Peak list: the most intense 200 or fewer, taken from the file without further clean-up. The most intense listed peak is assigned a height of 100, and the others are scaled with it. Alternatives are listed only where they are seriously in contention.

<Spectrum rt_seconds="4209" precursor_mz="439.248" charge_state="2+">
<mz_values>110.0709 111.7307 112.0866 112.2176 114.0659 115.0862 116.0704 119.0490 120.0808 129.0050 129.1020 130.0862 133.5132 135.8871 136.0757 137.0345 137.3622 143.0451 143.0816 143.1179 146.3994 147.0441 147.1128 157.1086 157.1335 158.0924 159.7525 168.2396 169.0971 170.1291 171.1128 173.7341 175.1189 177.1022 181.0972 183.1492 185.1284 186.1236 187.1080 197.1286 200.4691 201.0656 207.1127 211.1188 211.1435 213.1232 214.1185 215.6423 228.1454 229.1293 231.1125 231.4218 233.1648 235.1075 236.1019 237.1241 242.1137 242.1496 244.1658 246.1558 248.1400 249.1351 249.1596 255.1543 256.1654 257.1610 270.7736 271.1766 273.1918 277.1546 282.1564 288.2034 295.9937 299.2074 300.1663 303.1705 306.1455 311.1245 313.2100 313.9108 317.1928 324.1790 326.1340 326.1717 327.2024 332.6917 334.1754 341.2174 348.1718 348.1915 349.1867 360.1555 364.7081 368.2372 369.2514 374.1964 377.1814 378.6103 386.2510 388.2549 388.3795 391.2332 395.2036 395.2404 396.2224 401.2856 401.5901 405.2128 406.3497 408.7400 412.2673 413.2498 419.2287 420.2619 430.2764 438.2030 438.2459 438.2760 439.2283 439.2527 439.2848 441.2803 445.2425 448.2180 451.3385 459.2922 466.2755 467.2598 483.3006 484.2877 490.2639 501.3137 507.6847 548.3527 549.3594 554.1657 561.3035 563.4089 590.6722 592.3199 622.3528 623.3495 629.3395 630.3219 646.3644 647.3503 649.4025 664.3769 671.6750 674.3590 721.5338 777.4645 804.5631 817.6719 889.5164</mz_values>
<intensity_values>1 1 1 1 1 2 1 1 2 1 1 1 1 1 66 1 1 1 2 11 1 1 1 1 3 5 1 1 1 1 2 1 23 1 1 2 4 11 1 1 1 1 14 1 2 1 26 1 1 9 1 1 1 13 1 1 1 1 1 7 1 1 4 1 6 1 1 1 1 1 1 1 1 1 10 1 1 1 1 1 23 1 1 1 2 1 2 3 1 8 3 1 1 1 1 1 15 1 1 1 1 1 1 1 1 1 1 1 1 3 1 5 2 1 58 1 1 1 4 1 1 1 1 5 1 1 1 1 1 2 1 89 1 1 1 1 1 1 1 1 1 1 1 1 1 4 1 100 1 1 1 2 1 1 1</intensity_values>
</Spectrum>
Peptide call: [Carbamyl]-GIYALAAR (99%)
Modified residues: carbamylation on the N-terminus | Chemical formula: C39H64N12O11 | Calculated mass: 876.4818 Da | Cleavages seen: 7 of 7 | Taxon: Homo sapiens
Ions assigned: imm. R-NH3 = 112.0866; int(AA-CO) = 115.0862; imm. Y = 136.0757; int(AA) = 143.0816; y1-H2O = 157.1086; int(AL-CO) = 157.1335; y1-NH3 = 158.0924; y1 = 175.1189; int(AL) = 185.1284; a2 = 186.1236; int(YA-CO) = 207.1127; b2 = 214.1185; y4^2 = 215.6423; y2-H2O = 228.1454; y2-NH3 = 229.1293; int(YA) = 235.1075; y2 = 246.1558; int(IY-CO) = 249.1596; int(ALA) = 256.1654; int(IY) = 277.1546; y3-NH3 = 300.1663; y3 = 317.1928; y6-NH3^2 = 324.1790; int(ALAA) = 327.2024; y6^2 = 332.6917; int(IYA) = 348.1915; a3 = 349.1867; b3 = 377.1814; y4-H2O = 412.2673; y4-NH3 = 413.2498; int(YALA) = 419.2287; y4 = 430.2764; b4 = 448.2180; y5-NH3 = 484.2877; y5 = 501.3137; b5 = 561.3035; y6-NH3 = 647.3503; y6 = 664.3769; y7 = 777.4645

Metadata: The sample material stems from Homo sapiens. Experimental condition: clinical group: histologically normal; time: fetal; material: placenta; extract: basic reversed-phase peptide fractionation; method: basic reversed-phase fractionation, LTQ Orbitrap Elite; fraction: 23. The peptides come from proteins digested with trypsin. Frag. method: HCD.